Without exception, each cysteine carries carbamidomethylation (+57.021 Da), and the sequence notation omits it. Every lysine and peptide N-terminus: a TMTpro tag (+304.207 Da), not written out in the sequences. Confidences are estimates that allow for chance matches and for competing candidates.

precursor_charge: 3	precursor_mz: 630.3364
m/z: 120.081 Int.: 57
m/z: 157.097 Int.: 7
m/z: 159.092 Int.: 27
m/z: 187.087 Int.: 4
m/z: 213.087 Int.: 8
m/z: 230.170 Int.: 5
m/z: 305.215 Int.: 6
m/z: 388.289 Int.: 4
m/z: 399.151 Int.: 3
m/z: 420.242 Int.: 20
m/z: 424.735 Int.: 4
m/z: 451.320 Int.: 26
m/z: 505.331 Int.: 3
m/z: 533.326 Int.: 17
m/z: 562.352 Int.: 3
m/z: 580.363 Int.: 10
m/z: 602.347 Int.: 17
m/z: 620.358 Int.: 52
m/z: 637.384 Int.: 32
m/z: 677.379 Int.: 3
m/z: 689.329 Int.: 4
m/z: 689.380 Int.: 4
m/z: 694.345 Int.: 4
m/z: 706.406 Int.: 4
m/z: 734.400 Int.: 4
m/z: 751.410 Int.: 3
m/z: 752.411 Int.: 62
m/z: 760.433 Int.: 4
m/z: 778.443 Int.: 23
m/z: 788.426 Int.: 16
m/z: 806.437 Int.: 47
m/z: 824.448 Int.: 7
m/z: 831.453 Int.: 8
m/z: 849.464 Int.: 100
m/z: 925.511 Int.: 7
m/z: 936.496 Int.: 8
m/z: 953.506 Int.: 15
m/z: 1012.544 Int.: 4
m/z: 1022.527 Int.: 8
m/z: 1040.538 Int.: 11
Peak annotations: {"Imm-F": 120.08, "Imm-W": 159.09, "int PN[Deamidated]": 213.09, "cleaved tag": 305.22, "int PN[Deamidated]GE": 399.15, "b1": 420.24, "y1": 451.32, "a2": 505.33, "b2": 533.33, "y2-18": 562.35, "y2": 580.36, "b3-18": 602.35, "b3": 620.36, "y3": 637.38, "y4-18": 734.40, "y4": 752.41, "a4": 778.44, "b4-18": 788.43, "b4": 806.44, "y5-18": 831.45, "y5": 849.46, "a5": 925.51, "y6": 936.50, "b5": 953.51, "a6": 1012.54, "b6-18": 1022.53, "b6": 1040.54}
Candidates, best first:
1. DISWFSPN[Deamidated]GEK, high, 99%
Modified residues: deamidation on N8
Molecular formula: C74[13C]14H131N15[15N]4O26
Calculated mass: 1887.9864 Da
Precursor mass error: +0.5 ppm
Matched intensity: 91%
Protein match: Neural cell adhesion molecule 1 (Ncam1, P13596)
Species: Rattus norvegicus
Measured neutral mass: 1887.987 Da
Order taken from the database: none

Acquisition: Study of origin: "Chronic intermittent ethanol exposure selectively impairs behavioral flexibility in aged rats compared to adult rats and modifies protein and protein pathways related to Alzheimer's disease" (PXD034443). Organism(s): Rattus norvegicus. Peptides were produced with trypsin as the protease. The mass spectrometer was Q Exactive HF.